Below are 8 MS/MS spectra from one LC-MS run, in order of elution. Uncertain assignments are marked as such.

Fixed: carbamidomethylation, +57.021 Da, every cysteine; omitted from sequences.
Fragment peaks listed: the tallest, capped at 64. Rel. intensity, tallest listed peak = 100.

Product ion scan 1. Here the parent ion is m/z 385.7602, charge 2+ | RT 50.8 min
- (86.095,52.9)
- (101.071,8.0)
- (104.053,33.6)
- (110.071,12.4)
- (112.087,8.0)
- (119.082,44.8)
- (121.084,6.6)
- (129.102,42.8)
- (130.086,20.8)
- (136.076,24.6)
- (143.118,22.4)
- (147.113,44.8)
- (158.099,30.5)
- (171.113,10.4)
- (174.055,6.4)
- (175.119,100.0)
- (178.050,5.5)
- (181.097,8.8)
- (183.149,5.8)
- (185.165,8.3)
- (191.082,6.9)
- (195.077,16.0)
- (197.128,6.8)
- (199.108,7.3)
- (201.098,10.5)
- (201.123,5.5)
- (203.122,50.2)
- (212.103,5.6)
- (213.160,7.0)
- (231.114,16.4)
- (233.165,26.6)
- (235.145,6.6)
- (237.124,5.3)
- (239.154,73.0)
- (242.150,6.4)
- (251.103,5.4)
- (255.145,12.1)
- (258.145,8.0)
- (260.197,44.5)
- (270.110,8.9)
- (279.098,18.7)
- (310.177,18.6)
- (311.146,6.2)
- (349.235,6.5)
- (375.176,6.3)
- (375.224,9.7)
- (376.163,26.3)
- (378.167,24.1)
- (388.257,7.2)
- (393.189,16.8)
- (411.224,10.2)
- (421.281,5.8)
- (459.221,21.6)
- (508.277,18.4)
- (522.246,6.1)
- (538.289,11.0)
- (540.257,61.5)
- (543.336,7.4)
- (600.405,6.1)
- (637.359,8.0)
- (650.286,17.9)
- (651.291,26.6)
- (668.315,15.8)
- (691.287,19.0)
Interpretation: AVLVLQK, uncertain
Fragment assignments: 86.095 is L/I immonium | 101.071 is Q immonium | 129.102 is y1-H2O | 130.086 is y1-NH3 | 143.118 is a2 | 147.113 is y1 | 171.113 is b2 | 258.145 is y2-NH3 | 388.257 is y3 | 600.405 is y5

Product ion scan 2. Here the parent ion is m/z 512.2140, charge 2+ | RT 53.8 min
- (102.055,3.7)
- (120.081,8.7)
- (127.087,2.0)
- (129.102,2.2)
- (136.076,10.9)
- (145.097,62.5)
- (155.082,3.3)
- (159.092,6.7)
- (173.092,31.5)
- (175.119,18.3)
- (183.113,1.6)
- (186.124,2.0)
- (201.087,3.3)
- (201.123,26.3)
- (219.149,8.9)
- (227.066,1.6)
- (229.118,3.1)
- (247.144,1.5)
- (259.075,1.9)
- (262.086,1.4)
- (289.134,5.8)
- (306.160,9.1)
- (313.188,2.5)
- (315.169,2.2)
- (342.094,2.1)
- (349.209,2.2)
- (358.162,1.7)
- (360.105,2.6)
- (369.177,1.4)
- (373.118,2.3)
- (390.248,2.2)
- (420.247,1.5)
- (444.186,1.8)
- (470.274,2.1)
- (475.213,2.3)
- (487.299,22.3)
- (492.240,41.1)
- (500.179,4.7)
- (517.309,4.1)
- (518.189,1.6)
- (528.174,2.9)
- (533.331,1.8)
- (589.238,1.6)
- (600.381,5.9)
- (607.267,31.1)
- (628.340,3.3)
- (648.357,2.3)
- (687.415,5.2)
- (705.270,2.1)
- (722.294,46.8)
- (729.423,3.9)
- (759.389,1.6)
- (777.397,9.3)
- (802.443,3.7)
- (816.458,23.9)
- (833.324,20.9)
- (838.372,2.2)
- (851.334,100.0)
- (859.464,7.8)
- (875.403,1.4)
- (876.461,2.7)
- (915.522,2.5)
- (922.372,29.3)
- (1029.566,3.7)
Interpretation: TAEDDWMR, secure
Fragment assignments: 102.055 is E immonium | 145.097 is a2 | 155.082 is b2-H2O | 159.092 is W immonium | 173.092 is b2 | 175.119 is y1 | 201.087 is AE internal | 289.134 is y2-NH3 | 306.160 is y2 | 342.094 is EDD-H2O internal | 360.105 is EDD internal | 475.213 is y3-NH3 | 492.240 is y3 | 607.267 is y4 | 705.270 is y5-NH3 | 722.294 is y5 | 833.324 is y6-H2O | 851.334 is y6 | 922.372 is y7

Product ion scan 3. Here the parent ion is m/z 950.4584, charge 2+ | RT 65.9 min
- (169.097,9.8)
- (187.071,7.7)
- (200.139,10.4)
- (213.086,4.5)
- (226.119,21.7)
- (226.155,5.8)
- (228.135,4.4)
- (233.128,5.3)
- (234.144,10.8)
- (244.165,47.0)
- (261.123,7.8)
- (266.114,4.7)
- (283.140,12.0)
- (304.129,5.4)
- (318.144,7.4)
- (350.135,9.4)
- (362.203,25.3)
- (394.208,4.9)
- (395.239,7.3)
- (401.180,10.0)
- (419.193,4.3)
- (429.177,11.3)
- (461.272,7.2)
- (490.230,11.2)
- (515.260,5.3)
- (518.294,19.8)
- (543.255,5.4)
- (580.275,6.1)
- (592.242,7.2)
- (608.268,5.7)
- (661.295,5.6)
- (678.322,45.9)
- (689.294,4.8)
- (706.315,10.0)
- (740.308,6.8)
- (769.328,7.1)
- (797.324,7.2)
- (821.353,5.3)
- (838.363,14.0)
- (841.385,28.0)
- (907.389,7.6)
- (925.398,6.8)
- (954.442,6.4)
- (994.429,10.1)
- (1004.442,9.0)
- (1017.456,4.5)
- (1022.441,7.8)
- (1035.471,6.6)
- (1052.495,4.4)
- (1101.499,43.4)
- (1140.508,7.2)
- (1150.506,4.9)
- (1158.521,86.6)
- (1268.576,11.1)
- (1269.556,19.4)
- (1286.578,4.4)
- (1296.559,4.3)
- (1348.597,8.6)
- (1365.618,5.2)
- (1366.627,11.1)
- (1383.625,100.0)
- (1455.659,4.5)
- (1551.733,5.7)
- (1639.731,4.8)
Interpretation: NIQDHTEITQVDFDPK, probable
From protein: peptide-methionine (S)-S-oxide reductase (g.35122, A0A1B6G457)
Position in protein: 73-88
Fragment assignments: 200.139 is a2 | 226.155 is y2-H2O | 228.135 is b2 | 244.165 is y2 | 608.268 is b5 | 821.353 is b7-NH3 | 838.363 is b7 | 1035.471 is b9-NH3 | 1052.495 is b9 | 1639.731 is b14-NH3
Another precursor seems to contribute: EGYPAPQGPYYCGVGASK (2+), giving 187.071 is b2 | 234.144 is y2 | 350.135 is b3 | 362.203 is y4 | 461.272 is y5 | 518.294 is y6 | 678.322 is y7 | 841.385 is y8 | 1004.442 is y9 | 1101.499 is y10 | 1158.521 is y11 | 1286.578 is y12 | 1383.625 is y13

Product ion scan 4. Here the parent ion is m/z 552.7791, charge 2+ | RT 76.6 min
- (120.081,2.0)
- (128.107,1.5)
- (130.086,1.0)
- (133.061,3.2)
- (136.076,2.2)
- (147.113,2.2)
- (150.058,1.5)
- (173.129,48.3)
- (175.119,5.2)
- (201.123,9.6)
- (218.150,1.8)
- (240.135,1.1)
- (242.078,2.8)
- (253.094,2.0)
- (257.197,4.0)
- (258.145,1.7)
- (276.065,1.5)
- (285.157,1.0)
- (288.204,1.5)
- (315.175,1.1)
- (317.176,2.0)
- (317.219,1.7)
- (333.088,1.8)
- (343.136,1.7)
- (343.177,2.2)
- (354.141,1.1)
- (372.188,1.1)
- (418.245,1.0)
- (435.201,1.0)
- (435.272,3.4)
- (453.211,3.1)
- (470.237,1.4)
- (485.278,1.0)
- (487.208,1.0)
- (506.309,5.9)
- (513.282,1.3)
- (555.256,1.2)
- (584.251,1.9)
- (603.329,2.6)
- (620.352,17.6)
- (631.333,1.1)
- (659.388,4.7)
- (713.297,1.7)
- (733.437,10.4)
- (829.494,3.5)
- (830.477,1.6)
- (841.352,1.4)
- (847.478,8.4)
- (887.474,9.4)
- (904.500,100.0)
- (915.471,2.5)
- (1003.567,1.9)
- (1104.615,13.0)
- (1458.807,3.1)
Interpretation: DCGIGWVVAK, probable
Fragment assignments: 130.086 is y1-NH3 | 147.113 is y1 | 201.123 is y2-NH3 | 218.150 is y2 | 276.065 is b2 | 317.219 is y3 | 333.088 is b3 | 659.388 is y6 | 829.494 is y8
Another precursor seems to contribute: TVGNLNAFLR (2+), giving 175.119 is y1 | 258.145 is b3 | 288.204 is y2 | 372.188 is b4 | 435.272 is y3 | 506.309 is y4 | 620.352 is y5 | 733.437 is y6 | 847.478 is y7 | 904.500 is y8 | 1003.567 is y9

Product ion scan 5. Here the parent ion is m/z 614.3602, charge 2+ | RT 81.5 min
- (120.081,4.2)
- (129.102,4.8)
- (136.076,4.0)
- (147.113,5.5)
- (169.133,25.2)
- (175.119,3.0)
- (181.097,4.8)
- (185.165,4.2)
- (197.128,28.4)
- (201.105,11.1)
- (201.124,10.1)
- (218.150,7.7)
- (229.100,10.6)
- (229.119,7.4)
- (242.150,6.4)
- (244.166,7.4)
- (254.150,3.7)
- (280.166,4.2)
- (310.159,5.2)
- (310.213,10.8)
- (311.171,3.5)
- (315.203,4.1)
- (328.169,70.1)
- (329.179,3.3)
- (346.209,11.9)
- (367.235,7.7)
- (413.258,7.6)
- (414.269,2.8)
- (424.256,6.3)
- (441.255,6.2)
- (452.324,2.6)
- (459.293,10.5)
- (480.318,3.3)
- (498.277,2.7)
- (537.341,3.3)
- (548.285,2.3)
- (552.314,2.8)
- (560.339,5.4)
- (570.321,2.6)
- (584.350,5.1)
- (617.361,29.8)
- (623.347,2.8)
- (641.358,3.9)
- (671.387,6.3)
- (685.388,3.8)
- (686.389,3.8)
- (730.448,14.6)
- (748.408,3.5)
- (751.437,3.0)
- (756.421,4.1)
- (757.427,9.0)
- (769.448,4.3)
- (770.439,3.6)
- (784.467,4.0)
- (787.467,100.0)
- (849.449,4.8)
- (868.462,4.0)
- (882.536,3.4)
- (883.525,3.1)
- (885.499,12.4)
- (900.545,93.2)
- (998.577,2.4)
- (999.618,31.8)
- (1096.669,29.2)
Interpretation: MPVIGLGTLQAK, secure
From protein: NADP-dependent oxidoreductase domain-containing protein (g.21768, A0A1B6FIH5)
Position in protein: 19-30
Fragment assignments: 129.102 is y1-H2O | 147.113 is y1 | 169.133 is PV-CO internal | 197.128 is PV internal | 201.105 is a2 | 201.124 is y2-NH3 | 218.150 is y2 | 229.100 is b2 | 242.150 is LQ internal | 310.159 is b3-H2O | 310.213 is PVI internal | 328.169 is b3 | 329.179 is y3-NH3 | 346.209 is y3 | 367.235 is PVIG internal | 413.258 is a4 | 441.255 is b4 | 459.293 is y4 | 480.318 is PVIGL internal | 498.277 is b5 | 537.341 is PVIGLG internal | 560.339 is y5 | 617.361 is y6 | 730.448 is y7 | 769.448 is y8-H2O | 770.439 is y8-NH3 | 787.467 is y8 | 882.536 is y9-H2O | 883.525 is y9-NH3 | 900.545 is y9 | 999.618 is y10 | 1096.669 is y11
Another precursor seems to contribute: DLIQAAAEVAPK (2+), giving 229.119 is b2 | 244.166 is y2 | 315.203 is y3 | 414.269 is y4 | 685.388 is y7 | 756.421 is y8

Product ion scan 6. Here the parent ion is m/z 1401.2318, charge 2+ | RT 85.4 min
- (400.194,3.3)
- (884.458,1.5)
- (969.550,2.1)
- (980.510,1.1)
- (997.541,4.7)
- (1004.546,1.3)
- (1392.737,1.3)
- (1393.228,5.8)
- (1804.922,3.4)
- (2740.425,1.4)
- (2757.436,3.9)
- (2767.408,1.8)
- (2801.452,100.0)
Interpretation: RQDTQGVVLPPQSEVYPQLYINTR, uncertain
Fragment assignments: 400.194 is b3 | 884.458 is b8 | 969.550 is a9 | 980.510 is b9-NH3 | 997.541 is b9 | 1004.546 is y8 | 1804.922 is y15 | 2801.452 is precursor

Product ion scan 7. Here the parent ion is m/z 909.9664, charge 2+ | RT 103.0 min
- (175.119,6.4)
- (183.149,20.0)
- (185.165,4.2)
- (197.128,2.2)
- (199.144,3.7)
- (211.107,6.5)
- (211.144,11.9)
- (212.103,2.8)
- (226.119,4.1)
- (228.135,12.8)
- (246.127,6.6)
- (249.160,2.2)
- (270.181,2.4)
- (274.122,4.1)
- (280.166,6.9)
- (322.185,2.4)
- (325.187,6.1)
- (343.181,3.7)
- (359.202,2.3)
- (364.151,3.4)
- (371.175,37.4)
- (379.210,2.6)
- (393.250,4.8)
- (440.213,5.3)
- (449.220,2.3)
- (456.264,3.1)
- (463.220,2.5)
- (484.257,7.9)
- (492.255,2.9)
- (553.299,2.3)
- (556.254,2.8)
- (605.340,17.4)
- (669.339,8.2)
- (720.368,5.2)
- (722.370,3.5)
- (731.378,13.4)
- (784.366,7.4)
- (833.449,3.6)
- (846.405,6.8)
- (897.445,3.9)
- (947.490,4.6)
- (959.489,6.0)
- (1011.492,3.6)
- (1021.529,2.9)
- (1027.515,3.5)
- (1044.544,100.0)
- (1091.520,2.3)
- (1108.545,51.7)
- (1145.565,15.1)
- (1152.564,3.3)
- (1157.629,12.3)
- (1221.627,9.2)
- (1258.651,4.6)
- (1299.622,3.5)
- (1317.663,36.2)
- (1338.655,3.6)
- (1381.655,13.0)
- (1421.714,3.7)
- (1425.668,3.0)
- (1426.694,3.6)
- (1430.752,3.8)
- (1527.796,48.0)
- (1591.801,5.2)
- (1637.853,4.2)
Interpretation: VQPICLPNIDISM(+15.99)FR, secure
Fragment assignments: 175.119 is y1 | 211.107 is b2-NH3 | 228.135 is b2 | 322.185 is y2 | 325.187 is b3 | 371.175 is PIC internal | 440.213 is PNID internal | 484.257 is PICL internal | 492.255 is y4-CH4SO | 553.299 is PNIDI internal | 556.254 is y4 | 605.340 is y5-CH4SO | 669.339 is y5 | 720.368 is y6-CH4SO | 784.366 is y6 | 833.449 is y7-CH4SO | 897.445 is y7 | 947.490 is y8-CH4SO | 1011.492 is y8 | 1044.544 is y9-CH4SO | 1091.520 is y9-NH3 | 1108.545 is y9 | 1157.629 is y10-CH4SO | 1221.627 is y10 | 1317.663 is y11-CH4SO | 1381.655 is y11 | 1430.752 is y12-CH4SO | 1527.796 is y13-CH4SO | 1591.801 is y13

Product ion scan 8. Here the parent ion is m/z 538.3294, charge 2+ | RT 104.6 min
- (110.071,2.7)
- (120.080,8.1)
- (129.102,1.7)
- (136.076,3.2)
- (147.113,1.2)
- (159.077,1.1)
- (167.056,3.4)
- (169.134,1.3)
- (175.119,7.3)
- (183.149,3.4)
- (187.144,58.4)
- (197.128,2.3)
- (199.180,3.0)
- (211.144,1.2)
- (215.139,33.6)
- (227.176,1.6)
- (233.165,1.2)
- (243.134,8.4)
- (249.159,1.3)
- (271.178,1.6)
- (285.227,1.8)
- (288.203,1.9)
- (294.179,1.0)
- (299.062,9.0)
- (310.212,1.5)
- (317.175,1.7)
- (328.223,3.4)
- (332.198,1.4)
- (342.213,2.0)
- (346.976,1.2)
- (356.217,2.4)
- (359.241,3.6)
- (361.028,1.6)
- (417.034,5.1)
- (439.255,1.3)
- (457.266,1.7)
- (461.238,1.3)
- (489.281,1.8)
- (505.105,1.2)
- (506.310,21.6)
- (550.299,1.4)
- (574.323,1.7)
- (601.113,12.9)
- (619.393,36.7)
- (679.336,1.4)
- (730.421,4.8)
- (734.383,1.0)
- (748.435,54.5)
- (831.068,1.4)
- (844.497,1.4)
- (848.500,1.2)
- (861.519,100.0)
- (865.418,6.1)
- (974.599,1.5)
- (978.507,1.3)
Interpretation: TLLEIFALR, secure
From protein: Kinesin motor domain-containing protein (g.34699, A0A1B6G7M4)
Position in protein: 263-271
Fragment assignments: 120.080 is F immonium | 175.119 is y1 | 187.144 is a2 | 197.128 is b2-H2O | 199.180 is LL-CO internal | 215.139 is b2 | 227.176 is LL internal | 243.134 is LE internal | 271.178 is y2-NH3 | 288.203 is y2 | 310.212 is b3-H2O | 328.223 is b3 | 332.198 is IFA internal | 342.213 is y3-NH3 | 356.217 is LLE internal | 359.241 is y3 | 439.255 is b4-H2O | 457.266 is b4 | 461.238 is EIFA internal | 489.281 is y4-NH3 | 506.310 is y4 | 619.393 is y5 | 730.421 is y6-H2O | 748.435 is y6 | 844.497 is y7-NH3 | 861.519 is y7 | 974.599 is y8

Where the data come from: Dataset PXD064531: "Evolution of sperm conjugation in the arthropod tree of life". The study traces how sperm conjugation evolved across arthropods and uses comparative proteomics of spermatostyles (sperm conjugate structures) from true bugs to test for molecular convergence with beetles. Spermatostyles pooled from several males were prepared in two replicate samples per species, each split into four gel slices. Recorded for this sample: organism: Cuerna striata; material: spermatostyles (pooled from several males); extract: SDS-PAGE gel slice, in-gel tryptic digest; fraction: gel slice 3. The peptides result from digestion with trypsin. Data were collected on Orbitrap Fusion Lumos.